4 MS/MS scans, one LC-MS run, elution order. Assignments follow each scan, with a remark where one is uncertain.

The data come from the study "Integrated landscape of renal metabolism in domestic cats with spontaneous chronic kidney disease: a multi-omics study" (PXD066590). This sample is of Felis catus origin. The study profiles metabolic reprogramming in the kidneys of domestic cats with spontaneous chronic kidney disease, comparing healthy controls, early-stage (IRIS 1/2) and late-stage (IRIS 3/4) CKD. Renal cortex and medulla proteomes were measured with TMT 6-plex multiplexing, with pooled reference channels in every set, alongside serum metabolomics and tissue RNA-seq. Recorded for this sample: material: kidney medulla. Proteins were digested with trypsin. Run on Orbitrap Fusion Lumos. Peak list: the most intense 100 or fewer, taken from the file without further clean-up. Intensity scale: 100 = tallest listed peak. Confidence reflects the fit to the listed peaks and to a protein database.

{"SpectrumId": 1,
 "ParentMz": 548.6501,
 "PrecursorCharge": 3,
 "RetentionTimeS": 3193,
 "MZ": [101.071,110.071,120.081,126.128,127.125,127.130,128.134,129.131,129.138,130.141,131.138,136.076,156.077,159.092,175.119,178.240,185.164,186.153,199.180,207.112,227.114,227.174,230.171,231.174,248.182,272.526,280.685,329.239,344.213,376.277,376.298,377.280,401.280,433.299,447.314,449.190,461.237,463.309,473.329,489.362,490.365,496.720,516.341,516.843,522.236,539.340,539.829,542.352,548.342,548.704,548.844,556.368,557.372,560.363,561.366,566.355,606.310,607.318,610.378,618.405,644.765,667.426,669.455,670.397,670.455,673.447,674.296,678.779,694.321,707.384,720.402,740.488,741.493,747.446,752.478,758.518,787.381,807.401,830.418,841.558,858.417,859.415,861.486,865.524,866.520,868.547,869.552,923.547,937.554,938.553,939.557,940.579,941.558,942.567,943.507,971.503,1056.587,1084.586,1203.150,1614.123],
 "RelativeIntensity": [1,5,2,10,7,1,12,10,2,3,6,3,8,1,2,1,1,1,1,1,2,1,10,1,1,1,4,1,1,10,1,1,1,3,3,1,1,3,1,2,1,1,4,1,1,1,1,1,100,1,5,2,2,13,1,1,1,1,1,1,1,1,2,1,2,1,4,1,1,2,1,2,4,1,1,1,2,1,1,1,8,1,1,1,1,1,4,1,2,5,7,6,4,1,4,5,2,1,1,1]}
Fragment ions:
y1 376.277
y2 463.309
y3 560.363
y3^2 280.685
y4 673.447
b5 674.296
b6 787.381
b7 858.417
b8 971.503
b9 1084.586
y3-18 542.352
b2-17^2 120.081
a7 830.418
a8 943.507
a9 1056.587
intact tag 230.171
reporter 126.128
reporter 127.125
reporter 127.130
reporter 128.134
reporter 129.131
reporter 129.138
reporter 130.141
reporter 131.138
intact tag M+1 231.174
y1 M+1 377.280
y3 M+1 561.366
b7 M+1 859.415
Peptide call: RVC(cam)EEIAIIPSK(tmt) (0.99)

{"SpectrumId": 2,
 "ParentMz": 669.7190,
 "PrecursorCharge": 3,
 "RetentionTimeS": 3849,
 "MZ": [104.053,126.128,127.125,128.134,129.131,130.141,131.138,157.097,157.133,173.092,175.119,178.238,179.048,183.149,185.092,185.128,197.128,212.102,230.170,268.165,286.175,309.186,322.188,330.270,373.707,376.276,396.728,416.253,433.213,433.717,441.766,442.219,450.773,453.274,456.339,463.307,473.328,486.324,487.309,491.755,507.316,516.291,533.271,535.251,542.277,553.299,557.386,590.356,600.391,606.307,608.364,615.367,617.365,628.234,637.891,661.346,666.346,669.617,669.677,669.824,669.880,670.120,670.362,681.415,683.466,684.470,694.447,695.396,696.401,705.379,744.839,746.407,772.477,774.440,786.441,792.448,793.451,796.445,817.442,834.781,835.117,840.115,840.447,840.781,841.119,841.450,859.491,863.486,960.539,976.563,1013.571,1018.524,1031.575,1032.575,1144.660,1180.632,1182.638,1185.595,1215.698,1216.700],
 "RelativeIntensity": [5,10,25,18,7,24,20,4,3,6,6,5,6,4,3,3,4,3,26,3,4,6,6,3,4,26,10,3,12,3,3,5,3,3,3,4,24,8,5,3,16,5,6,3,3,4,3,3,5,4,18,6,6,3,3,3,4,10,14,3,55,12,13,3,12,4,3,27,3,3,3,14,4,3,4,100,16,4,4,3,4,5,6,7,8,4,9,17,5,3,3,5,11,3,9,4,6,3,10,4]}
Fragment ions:
y1 376.276
y2 507.316
y3 608.364
y4 695.396
y5 792.448
y5^2 396.728
y6 863.486
y7 976.563
b3 617.365
b3^2 309.186
b4 746.407
b4^2 373.707
b5 859.491
b6 960.539
b7 1031.575
b7^2 516.291
b8 1144.660
b9 1215.698
y3-18 590.356
y5-18 774.440
b7-18 1013.571
int(PS-28) 157.097
int(AL-28) 157.133
int(TA) 173.092
int(PS) 185.092
int(AL) 185.128
int(ITA-18) 268.165
int(ITA) 286.175
int(QK(tmt)) 486.324
int(K(tmt)E) 487.309
int(K(tmt)EI) 600.391
int(QK(tmt)E) 615.367
M immonium 104.053
intact tag 230.170
reporter 126.128
reporter 127.125
reporter 128.134
reporter 129.131
reporter 130.141
reporter 131.138
y4 M+1 696.401
y5 M+1 793.451
b7 M+1 1032.575
b9 M+1 1216.700
Peptide call: MQK(tmt)EITALAPSTMK(tmt) (0.99)

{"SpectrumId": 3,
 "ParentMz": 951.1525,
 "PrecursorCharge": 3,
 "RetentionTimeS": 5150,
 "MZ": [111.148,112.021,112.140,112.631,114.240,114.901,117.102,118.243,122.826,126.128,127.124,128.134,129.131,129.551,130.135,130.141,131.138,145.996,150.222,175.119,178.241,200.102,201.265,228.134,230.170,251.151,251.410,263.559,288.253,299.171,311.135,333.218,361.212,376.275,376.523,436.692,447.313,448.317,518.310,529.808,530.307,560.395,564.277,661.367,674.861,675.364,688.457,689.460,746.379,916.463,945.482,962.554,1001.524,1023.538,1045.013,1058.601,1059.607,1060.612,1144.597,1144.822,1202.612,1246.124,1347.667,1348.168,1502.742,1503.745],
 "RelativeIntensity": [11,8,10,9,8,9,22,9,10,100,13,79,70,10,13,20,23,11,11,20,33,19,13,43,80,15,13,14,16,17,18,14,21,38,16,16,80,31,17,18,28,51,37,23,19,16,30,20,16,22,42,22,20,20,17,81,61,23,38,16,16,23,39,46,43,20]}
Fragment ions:
y1 175.119
y4 564.277
y12 1502.742
y18^2 1246.124
b1 361.212
b4 746.379
b11^2 916.463
b13^2 1023.538
b15^2 1144.597
y15-17^2 1045.013
a1 333.218
prec-17^3 945.482
intact tag 230.170
reporter 126.128
reporter 127.124
reporter 128.134
reporter 129.131
reporter 130.135
reporter 130.141
reporter 131.138
y12 M+1 1503.745
Peptide call: (tmt)-MQQEN(deam)MK(tmt)PQEQLTLEPYER (0.30)

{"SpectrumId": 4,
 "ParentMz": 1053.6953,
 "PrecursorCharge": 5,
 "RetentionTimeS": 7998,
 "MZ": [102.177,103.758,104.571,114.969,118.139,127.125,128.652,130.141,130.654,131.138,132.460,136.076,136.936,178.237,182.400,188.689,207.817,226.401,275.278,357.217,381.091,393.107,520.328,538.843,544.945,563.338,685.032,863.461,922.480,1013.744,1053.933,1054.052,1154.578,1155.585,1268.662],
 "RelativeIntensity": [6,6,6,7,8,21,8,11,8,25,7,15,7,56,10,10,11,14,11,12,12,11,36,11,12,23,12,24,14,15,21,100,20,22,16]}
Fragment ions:
y3 520.328
y6 922.480
b3 563.338
b5 863.461
b8 1154.578
Y immonium 136.076
reporter 127.125
reporter 130.141
reporter 131.138
b8 M+1 1155.585
Peptide call: (tmt)-GYIWNYGAIPQTWEDPGHNDK(tmt)HTGC(cam)C(cam)GDNDPIDVC(cam)EIGSK(tmt) picked at isotope +1 (0.30) / (tmt)-GYIWNYGAIPQTWEDPGHNDK(tmt)HTGC(cam)C(cam)GDN(deam)DPIDVC(cam)EIGSK(tmt) (0.15) / (tmt)-GYIWNYGAIPQTWEDPGHN(deam)DK(tmt)HTGC(cam)C(cam)GDNDPIDVC(cam)EIGSK(tmt) (0.10)